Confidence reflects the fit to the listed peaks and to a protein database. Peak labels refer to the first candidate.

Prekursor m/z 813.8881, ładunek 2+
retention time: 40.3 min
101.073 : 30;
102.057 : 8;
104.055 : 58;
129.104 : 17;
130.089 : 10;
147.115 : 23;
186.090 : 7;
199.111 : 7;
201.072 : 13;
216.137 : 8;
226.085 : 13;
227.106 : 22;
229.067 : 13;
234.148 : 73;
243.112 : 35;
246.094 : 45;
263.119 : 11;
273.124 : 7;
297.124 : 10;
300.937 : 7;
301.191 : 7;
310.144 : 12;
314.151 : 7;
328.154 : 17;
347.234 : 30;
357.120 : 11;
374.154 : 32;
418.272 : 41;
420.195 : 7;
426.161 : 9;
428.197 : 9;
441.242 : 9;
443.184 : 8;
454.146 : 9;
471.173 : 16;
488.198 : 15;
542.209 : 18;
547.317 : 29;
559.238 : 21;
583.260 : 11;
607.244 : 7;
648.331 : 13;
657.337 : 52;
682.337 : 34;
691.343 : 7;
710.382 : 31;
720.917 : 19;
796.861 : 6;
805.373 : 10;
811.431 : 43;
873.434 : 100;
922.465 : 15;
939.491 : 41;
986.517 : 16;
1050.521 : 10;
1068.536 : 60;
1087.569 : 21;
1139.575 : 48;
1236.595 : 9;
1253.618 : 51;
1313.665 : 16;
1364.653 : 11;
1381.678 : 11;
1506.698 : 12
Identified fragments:
234.148 y2
1068.536 y9
104.055 imm. M
1253.618 y11
1139.575 y10
246.094 b2
811.431 y7
939.491 y8
418.272 y4
243.112 NQ internal
682.337 y12-H2O^2+
374.154 b3
710.382 y6
101.073 imm. Q
347.234 y3
547.317 y5
147.115 y1
559.238 b5
542.209 b5-NH3
129.104 y1-H2O
471.173 b4-NH3
922.465 y8-NH3
488.198 b4
229.067 b2-NH3
1364.653 y12-NH3
1381.678 y12
1050.521 y9-H2O
805.373 precursor-NH3^2+
130.089 y1-NH3
1236.595 y11-NH3
428.197 NQNA internal
216.137 y2-H2O
102.057 imm. E
691.343 y12^2+
186.090 NA internal
314.151 QNA internal
Candidate: MNQNAEQTYEALSK (confidence 0.99)
Mods: none | Elemental formula: C67H107N19O26S | Calculated monoisotopic mass: 1625.7355 Da | Precursor mass error: +16.0 ppm | Intensity explained: 67% | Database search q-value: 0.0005 | Protein match: Chaperone protein ClpB (clpB, A0A2X0QM83) | Location: 149-162 | Termini: one end was not made by the enzyme

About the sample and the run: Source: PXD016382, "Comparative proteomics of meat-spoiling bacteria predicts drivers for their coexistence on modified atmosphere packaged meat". Experimental condition: material: bacterial cells; medium: meat simulation medium; time: exponential growth phase. The digest was prepared with trypsin. The measurements used Q Exactive HF-X as the mass spectrometer and HCD for fragmentation.